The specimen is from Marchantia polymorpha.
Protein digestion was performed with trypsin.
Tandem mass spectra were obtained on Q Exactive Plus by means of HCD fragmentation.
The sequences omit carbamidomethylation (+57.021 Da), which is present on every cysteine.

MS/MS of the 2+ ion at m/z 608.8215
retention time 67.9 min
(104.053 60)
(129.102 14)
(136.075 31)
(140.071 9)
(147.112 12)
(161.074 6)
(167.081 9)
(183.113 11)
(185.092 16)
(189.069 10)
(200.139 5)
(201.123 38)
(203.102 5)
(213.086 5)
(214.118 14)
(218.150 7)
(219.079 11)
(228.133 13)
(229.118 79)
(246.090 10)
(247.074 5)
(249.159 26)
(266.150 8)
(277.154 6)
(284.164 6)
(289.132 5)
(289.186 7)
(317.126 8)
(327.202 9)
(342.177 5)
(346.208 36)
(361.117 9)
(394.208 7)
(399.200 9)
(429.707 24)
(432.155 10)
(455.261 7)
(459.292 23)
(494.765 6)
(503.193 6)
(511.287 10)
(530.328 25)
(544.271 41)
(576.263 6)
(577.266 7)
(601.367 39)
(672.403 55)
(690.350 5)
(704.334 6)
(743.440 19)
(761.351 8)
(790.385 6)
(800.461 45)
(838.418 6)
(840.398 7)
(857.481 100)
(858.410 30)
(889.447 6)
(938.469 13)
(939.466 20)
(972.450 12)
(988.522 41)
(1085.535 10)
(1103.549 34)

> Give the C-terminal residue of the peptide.
Lysine (K)

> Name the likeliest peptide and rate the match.
IDMGGAAAAIGAAK
Match probability: 0.99
Other candidates: none

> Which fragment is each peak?
147.112 -> y1; 218.150 -> y2; 289.186 -> y3; 346.208 -> y4; 459.292 -> y5; 530.328 -> y6; 601.367 -> y7; 672.403 -> y8; 743.440 -> y9; 800.461 -> y10; 857.481 -> y11; 988.522 -> y12; 494.765 -> y12++; 1103.549 -> y13; 229.118 -> b2; 129.102 -> y1-H2O; 200.139 -> y2-H2O; 1085.535 -> y13-H2O; 201.123 -> a2; 161.074 -> int MG-CO; 189.069 -> int MG; 214.118 -> int AAA; 219.079 -> int DM-CO; 246.090 -> int MGG; 247.074 -> int DM; 317.126 -> int MGGA; 327.202 -> int AAAI; 361.117 -> int DMGG; 104.053 -> immonium M
Likely also present: ETPSVAGVINPGSEGFHK [z=3] - 704.334 -> y6; 761.351 -> y7; 858.410 -> y8; 972.450 -> y9